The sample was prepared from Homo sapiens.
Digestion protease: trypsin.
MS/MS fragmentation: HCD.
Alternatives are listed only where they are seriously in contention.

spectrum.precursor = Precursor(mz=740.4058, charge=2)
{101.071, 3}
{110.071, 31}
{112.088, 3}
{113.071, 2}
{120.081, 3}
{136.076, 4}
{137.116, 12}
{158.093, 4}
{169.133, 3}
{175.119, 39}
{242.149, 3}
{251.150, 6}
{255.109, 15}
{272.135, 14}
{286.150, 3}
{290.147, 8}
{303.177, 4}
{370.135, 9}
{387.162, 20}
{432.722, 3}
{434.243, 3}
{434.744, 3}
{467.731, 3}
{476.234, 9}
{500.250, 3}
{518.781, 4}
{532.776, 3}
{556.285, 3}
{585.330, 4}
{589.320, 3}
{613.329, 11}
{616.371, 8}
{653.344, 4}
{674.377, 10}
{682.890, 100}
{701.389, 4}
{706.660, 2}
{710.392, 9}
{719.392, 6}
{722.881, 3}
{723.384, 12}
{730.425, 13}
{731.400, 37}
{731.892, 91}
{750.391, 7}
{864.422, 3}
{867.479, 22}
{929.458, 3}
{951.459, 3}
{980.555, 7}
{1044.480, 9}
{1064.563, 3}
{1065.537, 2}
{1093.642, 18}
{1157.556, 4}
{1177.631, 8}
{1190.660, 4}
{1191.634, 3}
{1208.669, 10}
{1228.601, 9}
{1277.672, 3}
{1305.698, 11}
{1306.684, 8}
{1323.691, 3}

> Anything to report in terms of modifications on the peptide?
No.

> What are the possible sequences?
{"DRDLLHNSLLQR": "99%"}

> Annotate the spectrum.
175.119 y1 | 303.177 y2 | 616.371 y5 | 730.425 y6 | 867.479 y7 | 434.243 y7^2 | 980.555 y8 | 1093.642 y9 | 1208.669 y10 | 682.890 y11^2 | 272.135 b2 | 387.162 b3 | 500.250 b4 | 613.329 b5 | 750.391 b6 | 864.422 b7 | 432.722 b7^2 | 951.459 b8 | 476.234 b8^2 | 1064.563 b9 | 532.776 b9^2 | 1177.631 b10 | 589.320 b10^2 | 1305.698 b11 | 653.344 b11^2 | 158.093 y1-NH3 | 286.150 y2-NH3 | 1190.660 y10-H2O | 1191.634 y10-NH3 | 674.377 y11-NH3^2 | 255.109 b2-NH3 | 370.135 b3-NH3 | 731.400 precursor-H2O^2 | 731.892 precursor-NH3^2 | 242.149 int(LQ) | 251.150 int(LH) | 101.071 imm. Q | 110.071 imm. H | 112.088 imm. R-NH3 | 434.744 y7^2 iso1

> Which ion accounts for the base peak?
mz=682.890; ion=y11^2; description=the last 11 residues (RDLLHNSLLQR), charge 2+